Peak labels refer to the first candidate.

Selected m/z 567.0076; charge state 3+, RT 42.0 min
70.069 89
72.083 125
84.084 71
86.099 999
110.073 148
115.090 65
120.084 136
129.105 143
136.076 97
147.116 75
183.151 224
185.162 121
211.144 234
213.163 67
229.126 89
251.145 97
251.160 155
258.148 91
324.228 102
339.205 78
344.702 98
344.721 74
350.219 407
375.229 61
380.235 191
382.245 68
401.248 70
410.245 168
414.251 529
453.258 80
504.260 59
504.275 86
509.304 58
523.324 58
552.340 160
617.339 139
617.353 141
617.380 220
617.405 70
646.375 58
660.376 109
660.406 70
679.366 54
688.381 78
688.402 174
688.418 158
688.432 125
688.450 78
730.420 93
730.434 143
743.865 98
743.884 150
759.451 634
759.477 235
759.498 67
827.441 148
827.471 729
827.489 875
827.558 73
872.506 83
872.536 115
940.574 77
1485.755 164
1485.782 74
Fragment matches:
ion	m/z
imm(V)	72.083
imm(L/I)	86.099
imm(H)	110.073
LP-CO internal	183.151
LP internal	211.144
y2-H2O	258.148
LPL internal	324.228
PGLA internal	339.205
b3	350.219
y3	375.229
b8^2+	380.235
y7^2+	414.251
y4	504.260
PGLAAL internal	523.324
PLIEV internal	552.340
y5	617.353
b6	617.380
b7	688.418
y6	730.434
b8	759.451
y7	827.489
b9	872.536
y8	940.574
ID: IHVPGLAALPLIEVEK (confidence 0.99)
PTMs: none; Elemental formula: C80H135N19O21; Calculated monoisotopic mass: 1698.0080 Da; Precursor mass error: -4.1 ppm; Intensity explained: 55%; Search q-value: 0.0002; Taxon: Streptomyces globisporus; Measured neutral mass: 1698.001 Da; Order not shown by the fragments: I1-V3, P4-L6, V14-K16

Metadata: The sample derives from Streptomyces globisporus. Mycelium sonicated in ammonium bicarbonate, TCA/acetone precipitation, DTT reduction, iodoacetamide alkylation, trypsin/LysC digestion; microflow C18 LC (90 min gradient) on a TripleTOF 5600, positive ESI, data-dependent acquisition. The sample: material: mycelium; setting: rhizosphere isolate of wild medicinal plants; medium: ISP-4 broth; time: 3 days growth; extract: intracellular proteins, tryptic digest. Cleavage enzyme: trypsin. The peptides were measured on TripleTOF 5600.